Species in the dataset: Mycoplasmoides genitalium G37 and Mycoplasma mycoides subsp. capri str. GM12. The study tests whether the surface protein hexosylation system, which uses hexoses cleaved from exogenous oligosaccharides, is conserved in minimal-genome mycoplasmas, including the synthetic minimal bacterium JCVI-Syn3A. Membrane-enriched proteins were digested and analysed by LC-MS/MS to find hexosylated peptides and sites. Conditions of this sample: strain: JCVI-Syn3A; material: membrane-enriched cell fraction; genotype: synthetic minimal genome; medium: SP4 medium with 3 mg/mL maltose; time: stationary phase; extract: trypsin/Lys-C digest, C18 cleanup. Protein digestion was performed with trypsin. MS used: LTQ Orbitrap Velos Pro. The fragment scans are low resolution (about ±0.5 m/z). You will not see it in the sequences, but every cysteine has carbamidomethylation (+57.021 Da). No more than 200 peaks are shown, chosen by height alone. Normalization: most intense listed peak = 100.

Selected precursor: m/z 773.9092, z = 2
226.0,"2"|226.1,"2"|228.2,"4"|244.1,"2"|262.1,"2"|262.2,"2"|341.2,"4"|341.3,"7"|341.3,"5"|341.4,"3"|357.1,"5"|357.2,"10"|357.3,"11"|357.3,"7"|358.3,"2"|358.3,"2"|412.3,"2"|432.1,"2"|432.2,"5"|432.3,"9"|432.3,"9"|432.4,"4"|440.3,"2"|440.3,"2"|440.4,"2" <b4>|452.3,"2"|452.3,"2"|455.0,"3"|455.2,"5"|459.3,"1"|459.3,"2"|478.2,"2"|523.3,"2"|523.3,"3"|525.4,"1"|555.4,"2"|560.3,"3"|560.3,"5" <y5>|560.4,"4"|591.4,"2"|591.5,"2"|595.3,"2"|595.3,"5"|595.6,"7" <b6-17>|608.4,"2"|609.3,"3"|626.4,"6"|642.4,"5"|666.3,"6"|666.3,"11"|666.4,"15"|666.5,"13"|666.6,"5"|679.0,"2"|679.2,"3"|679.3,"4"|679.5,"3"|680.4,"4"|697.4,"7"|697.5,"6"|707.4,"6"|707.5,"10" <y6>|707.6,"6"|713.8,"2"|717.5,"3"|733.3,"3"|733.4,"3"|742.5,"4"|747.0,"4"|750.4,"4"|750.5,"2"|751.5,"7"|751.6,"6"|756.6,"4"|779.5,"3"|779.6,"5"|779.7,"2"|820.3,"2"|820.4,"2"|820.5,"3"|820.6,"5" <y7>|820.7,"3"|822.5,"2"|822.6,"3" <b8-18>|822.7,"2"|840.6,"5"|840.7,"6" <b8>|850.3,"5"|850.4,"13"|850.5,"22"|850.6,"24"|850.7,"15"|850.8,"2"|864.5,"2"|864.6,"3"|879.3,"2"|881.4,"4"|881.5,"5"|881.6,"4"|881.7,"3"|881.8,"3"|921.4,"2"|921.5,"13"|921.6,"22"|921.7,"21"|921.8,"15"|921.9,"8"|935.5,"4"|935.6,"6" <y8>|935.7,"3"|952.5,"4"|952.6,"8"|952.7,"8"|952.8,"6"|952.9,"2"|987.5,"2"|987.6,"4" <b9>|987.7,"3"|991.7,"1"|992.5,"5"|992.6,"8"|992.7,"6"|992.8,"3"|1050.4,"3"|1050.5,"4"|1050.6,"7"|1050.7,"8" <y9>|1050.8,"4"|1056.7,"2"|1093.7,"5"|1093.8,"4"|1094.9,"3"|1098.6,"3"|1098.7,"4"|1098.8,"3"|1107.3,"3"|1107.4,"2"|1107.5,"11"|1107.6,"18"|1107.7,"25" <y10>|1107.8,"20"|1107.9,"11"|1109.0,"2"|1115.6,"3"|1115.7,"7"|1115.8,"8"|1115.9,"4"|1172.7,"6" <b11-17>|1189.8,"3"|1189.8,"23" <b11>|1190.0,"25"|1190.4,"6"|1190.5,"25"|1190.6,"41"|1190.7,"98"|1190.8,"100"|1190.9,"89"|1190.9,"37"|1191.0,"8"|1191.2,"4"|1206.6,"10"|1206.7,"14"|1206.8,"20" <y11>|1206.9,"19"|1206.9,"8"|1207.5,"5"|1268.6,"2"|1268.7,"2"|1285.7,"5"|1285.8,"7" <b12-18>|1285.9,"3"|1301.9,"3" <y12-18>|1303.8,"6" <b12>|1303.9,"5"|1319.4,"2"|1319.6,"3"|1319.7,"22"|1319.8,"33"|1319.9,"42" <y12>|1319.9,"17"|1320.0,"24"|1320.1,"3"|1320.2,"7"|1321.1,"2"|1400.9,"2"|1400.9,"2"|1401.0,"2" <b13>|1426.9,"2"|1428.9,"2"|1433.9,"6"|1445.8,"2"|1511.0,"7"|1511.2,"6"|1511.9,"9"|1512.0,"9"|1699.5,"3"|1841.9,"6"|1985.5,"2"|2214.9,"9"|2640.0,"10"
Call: VQIVGDDLFTTNPK
Conf.: probable, 90%
PTMs: none
Molecular formula: C69H111N17O23
Intensity explained: 12%
Backbone bonds with an ion: 11 of 13
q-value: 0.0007
Order taken from the database: V1-Q2